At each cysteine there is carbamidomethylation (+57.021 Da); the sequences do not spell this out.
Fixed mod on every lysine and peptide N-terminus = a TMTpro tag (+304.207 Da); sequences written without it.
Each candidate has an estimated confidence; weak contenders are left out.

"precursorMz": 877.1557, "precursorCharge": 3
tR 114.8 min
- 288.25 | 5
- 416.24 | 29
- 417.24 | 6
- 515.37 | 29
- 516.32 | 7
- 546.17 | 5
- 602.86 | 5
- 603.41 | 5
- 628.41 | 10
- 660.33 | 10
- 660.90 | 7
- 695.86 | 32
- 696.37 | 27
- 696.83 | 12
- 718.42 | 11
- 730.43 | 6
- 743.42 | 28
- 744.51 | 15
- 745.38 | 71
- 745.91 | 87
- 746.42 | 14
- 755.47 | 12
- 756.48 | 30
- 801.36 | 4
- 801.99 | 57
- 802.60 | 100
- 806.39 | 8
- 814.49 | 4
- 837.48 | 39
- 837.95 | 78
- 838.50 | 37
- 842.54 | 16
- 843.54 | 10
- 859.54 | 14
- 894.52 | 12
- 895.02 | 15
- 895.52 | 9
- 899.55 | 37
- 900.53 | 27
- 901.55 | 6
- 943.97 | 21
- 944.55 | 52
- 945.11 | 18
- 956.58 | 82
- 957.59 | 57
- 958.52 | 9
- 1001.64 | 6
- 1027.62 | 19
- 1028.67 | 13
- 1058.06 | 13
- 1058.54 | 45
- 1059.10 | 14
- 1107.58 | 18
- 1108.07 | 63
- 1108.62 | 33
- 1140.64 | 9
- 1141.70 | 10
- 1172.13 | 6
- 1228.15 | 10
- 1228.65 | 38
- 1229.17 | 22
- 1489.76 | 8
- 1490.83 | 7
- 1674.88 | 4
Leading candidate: QGDLPEFLDAVLAGGVDIVQLR, almost certain, 99%
Mods: only the fixed ones
Elemental formula: C112[13C]7H194N28[15N]2O36
Precursor error: +0.2 ppm
Share of listed intensity explained: 60%
Neutral mass: 2628.445 Da
Peak identities:
288.25  y2
416.24  y3
515.37  y4
628.41  y5
743.42  y6
842.54  y7
899.55  y8
956.58  y9
1027.62  y10
1140.64  y11
718.42  b4
944.55  b6
602.86  b8++
660.33  b9++
695.86  b10++
1489.76  b11
745.38  b11++
801.99  b12++
837.95  b13++
894.52  b15++
943.97  b16++
1001.64  b17++
1058.54  b18++
1108.07  b19++
1172.13  b20++
1228.65  b21++
417.24  y3 iso1
516.32  y4 iso1
744.51  y6 iso1
900.53  y8 iso1
957.59  y9 iso1
1028.67  y10 iso1
1490.83  b11 iso1

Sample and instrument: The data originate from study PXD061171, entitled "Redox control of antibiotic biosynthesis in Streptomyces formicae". The sample was taken from Streptomyces formicae. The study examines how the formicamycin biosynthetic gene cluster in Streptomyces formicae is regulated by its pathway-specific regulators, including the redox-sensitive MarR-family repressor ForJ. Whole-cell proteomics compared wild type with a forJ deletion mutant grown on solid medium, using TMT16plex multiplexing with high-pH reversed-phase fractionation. Recorded for this sample: material: whole-cell biomass; medium: SFM agar; time: 5 days growth. Proteolysis: trypsin. Mass spectrometer Orbitrap Eclipse, fragmentation CID. Fragment masses are of low resolution, good to about 0.5 m/z.